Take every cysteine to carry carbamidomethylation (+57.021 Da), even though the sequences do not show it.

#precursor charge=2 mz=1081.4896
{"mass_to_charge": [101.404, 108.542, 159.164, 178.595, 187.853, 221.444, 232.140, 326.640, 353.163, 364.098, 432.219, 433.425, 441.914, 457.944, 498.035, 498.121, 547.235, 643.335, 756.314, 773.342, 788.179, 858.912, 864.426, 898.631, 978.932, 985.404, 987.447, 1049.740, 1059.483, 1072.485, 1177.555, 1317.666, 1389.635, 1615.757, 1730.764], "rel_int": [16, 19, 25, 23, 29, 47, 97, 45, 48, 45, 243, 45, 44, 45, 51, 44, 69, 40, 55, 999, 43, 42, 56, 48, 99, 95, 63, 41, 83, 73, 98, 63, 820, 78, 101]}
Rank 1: STPPGRPGNPSEPDPEDAEGR (probable, 90%)
Mods: none | Mass error: -1.2 ppm | Cleavages seen: 6 of 20 | Precursor neutral mass: 2160.965 Da
Assignments:
232.140: y2
432.219: y4
756.314: y7-NH3
773.342: y7
864.426: b9
978.932: y19-NH3++
987.447: y19++
1072.485: parent-H2O++
1177.555: b12
1389.635: b14
1730.764: b17

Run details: Sample conditions: run type: standard. Spectra were acquired by HCD fragmentation. The sample consists of synthetic peptides.